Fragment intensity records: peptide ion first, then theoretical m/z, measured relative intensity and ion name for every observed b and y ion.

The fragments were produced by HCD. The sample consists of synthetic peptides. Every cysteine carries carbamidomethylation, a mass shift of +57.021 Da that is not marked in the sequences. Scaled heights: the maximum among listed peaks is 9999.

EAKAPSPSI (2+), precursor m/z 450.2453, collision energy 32
132.1019 Th, 6762 "y1"
201.0870 Th, 548 "b2"
219.1339 Th, 4843 "y2"
316.1867 Th, 9999 "y3"
329.1819 Th, 1034 "b3"
341.1819 Th, 522 "b7++"
400.2191 Th, 4614 "b4"
403.2187 Th, 897 "y4"
500.2715 Th, 1439 "y5"
571.3086 Th, 451 "y6"
584.3038 Th, 5146 "b6"
699.4036 Th, 2285 "y7"
768.3887 Th, 1438 "b8"
770.4407 Th, 770 "y8"

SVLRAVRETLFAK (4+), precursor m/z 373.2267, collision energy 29
147.1128 Th, 3147 "y1"
183.1128 Th, 154 "y3++"
187.1077 Th, 682 "b2"
218.1499 Th, 770 "y2"
365.2183 Th, 454 "y3"
397.5717 Th, 277 "y10+++"
435.2664 Th, 9999 "y11+++"
468.2892 Th, 3391 "y12+++"
506.7986 Th, 857 "b9++"
517.8033 Th, 257 "y9++"
563.3406 Th, 430 "b10++"
579.3501 Th, 3066 "y5"
636.8748 Th, 144 "b11++"

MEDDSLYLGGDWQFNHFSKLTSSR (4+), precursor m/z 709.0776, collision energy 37
175.1190 Th, 9267 "y1"
261.0904 Th, 3383 "b2"
349.1830 Th, 1783 "y3"
450.2307 Th, 4113 "y4"
531.7881 Th, 2944 "y9++"
563.3148 Th, 3896 "y5"
662.3439 Th, 4716 "y11++"
691.4097 Th, 2104 "y6"
778.4418 Th, 4777 "y7"
819.4128 Th, 3859 "y13++"
905.4370 Th, 3056 "y15++"
925.5101 Th, 6918 "y8"
933.9478 Th, 9999 "y16++"
990.4897 Th, 4077 "y17++"
1062.5691 Th, 4160 "y9"
1072.0214 Th, 2510 "y18++"
1176.6119 Th, 2250 "y10"
1323.6804 Th, 3925 "y11"